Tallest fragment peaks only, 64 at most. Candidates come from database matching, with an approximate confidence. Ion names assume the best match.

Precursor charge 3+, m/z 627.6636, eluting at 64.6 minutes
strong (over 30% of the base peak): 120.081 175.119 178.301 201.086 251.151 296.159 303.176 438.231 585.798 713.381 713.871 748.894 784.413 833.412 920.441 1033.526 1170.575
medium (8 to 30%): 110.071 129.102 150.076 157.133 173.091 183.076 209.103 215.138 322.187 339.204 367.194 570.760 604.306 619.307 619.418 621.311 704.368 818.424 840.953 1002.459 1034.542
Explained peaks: H immonium at 110.071, a2 at 173.091, y1 at 175.119, b2-H2O at 183.076, b2 at 201.086, internal-AH at 209.103, internal-HI at 251.151, b3-H2O at 296.159, y2 at 303.176, internal-LAH at 322.187, b4-H2O at 367.194, b5-H2O at 438.231, y11++ at 585.798, y5 at 604.306, y12++ at 621.311, y14-H2O++ at 704.368, y14++ at 713.381, y15++ at 748.894, y16++ at 784.413, y8 at 833.412, y17++ at 840.953, y9 at 920.441, y10 at 1033.526, y11 at 1170.575
Candidates:
1. EALAAALAHISGATSVDQR - confident, 99%
Theoretical neutral mass: 1879.9752 Da | Intensity explained: 75% | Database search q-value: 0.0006 | Measured neutral mass: 1879.969 Da | Termini: one end was not made by the enzyme | Residues whose order the peaks leave open: E1-A2, A6-L7, G12-T14, S15-D17

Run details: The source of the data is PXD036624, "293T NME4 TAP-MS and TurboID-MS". Source species: Homo sapiens. Experimental condition: strain: HEK293T; material: cells; treatment: bait: NME4. Digestion of the proteins employed trypsin. MS/MS on Q Exactive HF, fragmentation by HCD.